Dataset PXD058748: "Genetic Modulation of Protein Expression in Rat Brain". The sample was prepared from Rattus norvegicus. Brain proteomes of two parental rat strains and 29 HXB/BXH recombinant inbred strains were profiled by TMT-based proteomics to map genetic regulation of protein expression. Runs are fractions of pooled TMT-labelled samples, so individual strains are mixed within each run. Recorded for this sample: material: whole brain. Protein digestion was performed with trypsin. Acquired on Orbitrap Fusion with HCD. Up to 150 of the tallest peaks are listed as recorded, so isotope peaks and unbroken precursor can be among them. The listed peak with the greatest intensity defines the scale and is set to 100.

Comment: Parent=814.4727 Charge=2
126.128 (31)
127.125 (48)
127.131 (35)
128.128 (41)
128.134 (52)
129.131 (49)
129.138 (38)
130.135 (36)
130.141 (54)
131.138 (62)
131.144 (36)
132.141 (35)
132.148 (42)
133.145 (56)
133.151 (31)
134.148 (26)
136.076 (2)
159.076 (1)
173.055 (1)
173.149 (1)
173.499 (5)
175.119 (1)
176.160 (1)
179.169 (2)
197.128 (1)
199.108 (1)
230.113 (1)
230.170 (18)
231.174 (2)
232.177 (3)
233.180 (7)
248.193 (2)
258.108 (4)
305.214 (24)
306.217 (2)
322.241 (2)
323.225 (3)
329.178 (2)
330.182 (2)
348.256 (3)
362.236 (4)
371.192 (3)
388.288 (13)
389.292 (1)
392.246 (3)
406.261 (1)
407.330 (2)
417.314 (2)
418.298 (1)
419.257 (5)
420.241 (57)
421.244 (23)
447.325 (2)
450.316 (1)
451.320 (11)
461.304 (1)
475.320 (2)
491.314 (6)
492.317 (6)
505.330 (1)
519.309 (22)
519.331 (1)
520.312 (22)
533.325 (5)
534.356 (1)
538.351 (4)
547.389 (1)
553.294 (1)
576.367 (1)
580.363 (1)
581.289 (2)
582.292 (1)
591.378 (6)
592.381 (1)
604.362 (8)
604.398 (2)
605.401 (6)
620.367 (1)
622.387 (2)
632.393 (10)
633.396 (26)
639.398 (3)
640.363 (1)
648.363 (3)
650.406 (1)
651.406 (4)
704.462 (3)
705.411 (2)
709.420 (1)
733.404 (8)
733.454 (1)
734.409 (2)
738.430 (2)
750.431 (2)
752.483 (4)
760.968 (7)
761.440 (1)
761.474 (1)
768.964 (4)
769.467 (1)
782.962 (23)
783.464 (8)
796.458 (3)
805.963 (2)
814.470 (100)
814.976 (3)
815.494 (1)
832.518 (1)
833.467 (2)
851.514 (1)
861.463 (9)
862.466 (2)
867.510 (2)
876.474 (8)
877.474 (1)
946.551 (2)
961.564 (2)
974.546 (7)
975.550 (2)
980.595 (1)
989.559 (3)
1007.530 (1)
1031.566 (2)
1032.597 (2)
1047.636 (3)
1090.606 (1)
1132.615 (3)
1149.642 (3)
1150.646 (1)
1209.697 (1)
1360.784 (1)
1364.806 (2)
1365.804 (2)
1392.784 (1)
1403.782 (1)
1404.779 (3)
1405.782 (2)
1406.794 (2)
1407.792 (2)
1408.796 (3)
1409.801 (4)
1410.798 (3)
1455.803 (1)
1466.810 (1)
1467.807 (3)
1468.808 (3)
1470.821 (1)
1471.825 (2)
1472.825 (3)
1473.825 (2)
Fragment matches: y1 +K[+304.2071] 451.32, y2 +S 538.35, y3 +T 639.40, y4 +L 752.48, y5 +D 867.51, y6 +L 980.60, y8 +TQ 1209.70, b1 +[+304.2071]-N 419.26, b3 +TQ 648.36, b4 +L 761.44, b5 +D 876.47, b6 +L 989.56, b7 +T 1090.61, a3 620.37, a4 733.45, a6 961.56, precursor-NH3^2 805.96, cleaved tag 305.21, reporter 126.13, reporter 127.13, reporter 127.13, reporter 128.13, reporter 128.13, reporter 129.13, reporter 129.14, reporter 130.14, reporter 130.14, reporter 131.14, reporter 131.14, reporter 132.14, reporter 132.15, reporter 133.15, reporter 133.15, reporter 134.15, cleaved tag isotope 306.22, b5 isotope 877.47
Match: [+304.2071]-NTQLDLTSK[+304.2071]
Conf.: fairly confident
Modified residues: a TMTpro tag on the N-terminus and a TMTpro tag on K9
Chemical formula: C58[13C]14H124N14[15N]4O23
Matched intensity: 57%
Bond coverage: 7 of 8
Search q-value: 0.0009
From protein: Acylglycerol kinase, mitochondrial (Agk, D3Z9L0)
Taxon: Rattus norvegicus
Neutral mass: 1626.931 Da
Order not fixed by the main ion series: T2-Q3